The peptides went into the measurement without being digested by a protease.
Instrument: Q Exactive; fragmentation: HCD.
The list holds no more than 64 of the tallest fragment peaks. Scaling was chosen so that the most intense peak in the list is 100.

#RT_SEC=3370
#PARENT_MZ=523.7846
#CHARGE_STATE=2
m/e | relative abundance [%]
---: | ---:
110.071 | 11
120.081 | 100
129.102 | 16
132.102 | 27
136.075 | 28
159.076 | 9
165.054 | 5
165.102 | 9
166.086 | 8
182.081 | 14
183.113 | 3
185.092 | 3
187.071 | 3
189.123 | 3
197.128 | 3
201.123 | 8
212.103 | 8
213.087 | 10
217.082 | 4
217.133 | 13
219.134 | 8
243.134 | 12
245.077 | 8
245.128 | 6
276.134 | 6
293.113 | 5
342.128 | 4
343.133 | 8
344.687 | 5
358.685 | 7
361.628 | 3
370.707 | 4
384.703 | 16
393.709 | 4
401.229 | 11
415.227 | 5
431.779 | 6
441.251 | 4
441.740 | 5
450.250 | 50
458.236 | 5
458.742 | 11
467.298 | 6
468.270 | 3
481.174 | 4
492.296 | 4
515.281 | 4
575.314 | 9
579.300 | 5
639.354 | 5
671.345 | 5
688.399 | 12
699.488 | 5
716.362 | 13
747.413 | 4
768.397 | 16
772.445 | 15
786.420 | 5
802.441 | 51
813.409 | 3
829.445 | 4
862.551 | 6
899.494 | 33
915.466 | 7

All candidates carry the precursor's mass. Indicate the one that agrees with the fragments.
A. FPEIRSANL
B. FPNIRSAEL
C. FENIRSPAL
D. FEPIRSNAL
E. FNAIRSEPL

The answer is FPNIRSAEL, option B. Number of matched b and y ions: 7 for A, 10 for B, 5 for C, 5 for D and 5 for E.

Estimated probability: 99%
Annotated peaks:
* 120.081 = imm(F)
* 802.441 = y7+
* 450.250 = y8++
* 899.494 = y8+
* 132.102 = y1+
* 217.133 = a2+
* 688.399 = y6+
* 243.134 = y2-H2O+
* 575.314 = y5+
* 159.076 = internal SA
* 212.103 = internal PN
* 915.466 = b8+
* 245.128 = b2+
* 441.740 = y8-NH3++
* 786.420 = b7+
* 458.236 = b8++
* 639.354 = internal PNIRSA